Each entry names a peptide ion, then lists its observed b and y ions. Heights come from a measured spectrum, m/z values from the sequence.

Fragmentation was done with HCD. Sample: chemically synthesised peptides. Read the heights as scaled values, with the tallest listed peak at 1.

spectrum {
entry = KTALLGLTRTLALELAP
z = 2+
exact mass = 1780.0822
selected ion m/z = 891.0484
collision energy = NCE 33
mz         Height     Annotation
116.071    0.557      y1+
187.108    0.288      y2+
527.355    0.136      b5+
584.874    0.147      b11++
620.393    0.337      b12++
676.935    0.343      b13++
741.456    1.000      b14++
797.998    0.554      b15++
798.508    0.267      b8+
833.517    0.321      b16++
1239.778   0.138      b12+
1254.742   0.148      y12+
1481.905   0.146      b14+
}

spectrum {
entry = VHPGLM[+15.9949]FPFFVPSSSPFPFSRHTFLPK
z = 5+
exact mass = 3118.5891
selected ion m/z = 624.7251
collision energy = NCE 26
mz         Height     Annotation
147.113    0.052      y1+
237.135    0.164      b2+
244.166    0.257      y2+
248.146    0.010      y6+++
326.168    0.236      b6++
357.250    0.033      y3+
391.209    0.012      b4+
399.702    0.153      b7++
410.565    0.073      y10+++
448.228    0.130      b8++
491.938    0.247      y12+++
493.283    0.031      y8++
504.293    0.131      b5+
520.949    0.071      y13+++
521.763    0.106      b9++
566.817    0.039      y9++
595.297    0.195      b10++
611.321    1.000      y16+++
615.343    0.622      y10++
644.344    0.075      y17+++
644.831    0.106      b11++
651.328    0.259      b6+
688.877    0.065      y11++
737.404    0.396      y12++
774.741    0.055      y20+++
780.389    0.016      b14++
780.920    0.073      y13++
798.397    0.185      b7+
823.763    0.019      y21+++
824.436    0.138      y14++
867.952    0.102      y15++
916.478    0.388      y16++
966.012    0.040      y17++
1039.547   0.051      y18++
1042.518   0.063      b9+
1189.586   0.068      b10+
1189.593   0.068      b21++
1288.655   0.063      b11+
}

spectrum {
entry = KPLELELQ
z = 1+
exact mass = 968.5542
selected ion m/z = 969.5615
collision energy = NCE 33
mz         Height     Annotation
147.076    0.135      y1+
226.155    0.240      b2+
260.160    0.155      y2+
339.239    0.473      b3+
389.203    0.022      y3+
468.282    0.424      b4+
502.287    0.041      y4+
581.366    0.658      b5+
631.330    0.022      y5+
710.408    1.000      b6+
744.414    0.013      y6+
823.492    0.915      b7+
841.467    0.178      y7+
}

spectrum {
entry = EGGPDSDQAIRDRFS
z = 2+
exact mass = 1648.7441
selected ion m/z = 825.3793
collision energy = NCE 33
mz         Height     Annotation
187.071    0.015      b2+
244.093    0.013      b3+
253.118    0.032      y2+
409.219    0.277      y3+
456.173    0.013      b5+
496.767    0.878      y8++
524.246    0.078      y4+
543.205    0.021      b6+
554.281    0.090      y9++
597.797    1.000      y10++
655.310    0.013      y11++
658.231    0.034      b7+
680.347    0.017      y5+
699.324    0.192      b13++
703.837    0.071      y12++
732.347    0.081      y13++
760.858    0.433      y14++
772.858    0.109      b14++
793.432    0.013      y6+
857.327    0.019      b9+
864.469    0.013      y7+
992.527    0.053      y8+
1126.512   0.017      b11+
1241.539   0.118      b12+
}

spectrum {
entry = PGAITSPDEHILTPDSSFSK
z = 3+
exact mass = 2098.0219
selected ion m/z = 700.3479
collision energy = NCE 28
mz         Height     Annotation
147.113    0.078      y1+
155.081    0.431      b2+
226.119    0.999      b3+
234.145    0.141      y2+
339.203    0.473      b4+
381.213    0.059      y3+
384.182    0.031      y7++
434.706    0.028      y8++
440.250    0.122      b5+
468.245    0.041      y4+
491.248    0.012      y9++
503.235    1.000      b10++
527.282    0.100      b6+
555.277    0.226      y5+
559.777    0.508      b11++
616.320    0.276      y11++
666.843    0.151      b13++
670.304    0.027      y6+
680.841    0.192      y12++
738.354    0.018      y13++
739.362    0.155      b8+
767.357    0.558      y7+
772.883    0.032      b15++
786.881    0.340      y14++
816.399    0.011      b16++
830.397    0.296      y15++
868.405    0.526      y8+
880.921    0.782      y16++
933.449    0.015      b18++
937.463    0.217      y17++
972.981    0.190      y18++
981.489    0.559      y9+
1001.492   0.351      y19++
1005.464   0.109      b10+
1094.573   0.168      y10+
1231.632   0.036      y11+
1332.679   0.019      b13+
1572.754   0.021      y14+
}

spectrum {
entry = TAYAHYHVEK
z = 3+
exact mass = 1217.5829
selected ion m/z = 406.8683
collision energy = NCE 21
mz         Height     Annotation
147.113    0.041      y1+
173.092    0.208      b2+
256.645    0.011      y4++
276.155    0.047      y2+
338.177    0.017      y5++
375.224    0.028      y3+
406.706    0.175      y6++
422.690    0.012      b7++
442.225    0.158      y7++
512.283    0.044      y4+
523.756    1.000      y8++
536.746    0.011      b9++
544.251    0.009      b5+
559.275    0.389      y9++
675.346    0.048      y5+
812.405    0.039      y6+
883.442    0.013      y7+
}

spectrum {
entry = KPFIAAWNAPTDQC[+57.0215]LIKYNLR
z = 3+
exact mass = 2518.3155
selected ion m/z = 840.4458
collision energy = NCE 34
mz         Height     Annotation
175.119    0.271      y1+
226.155    0.276      b2+
288.203    0.099      y2+
347.206    0.052      y5++
373.223    0.178      b3+
402.246    0.251      y3+
460.290    0.034      y7++
464.756    0.034      b8++
486.307    0.282      b4+
540.305    0.038      y8++
557.345    0.179      b5+
565.309    0.783      y4+
604.334    0.125      y9++
628.382    0.326      b6+
656.838    0.037      b12++
661.848    0.102      y10++
693.404    1.000      y5+
712.372    0.085      y11++
760.898    0.672      y12++
796.417    0.271      y13++
806.488    0.703      y6+
814.461    0.229      b7+
853.438    0.160      y14++
919.572    0.465      y7+
928.504    0.227      b8+
946.478    0.058      y15++
981.996    0.113      y16++
999.541    0.419      b9+
1017.515   0.080      y17++
1079.603   0.476      y8+
1207.662   0.389      y9+
1312.668   0.095      b12+
1322.688   0.200      y10+
1423.736   0.208      y11+
1520.789   0.750      y12+
1591.826   0.149      y13+
1705.869   0.085      y14+
}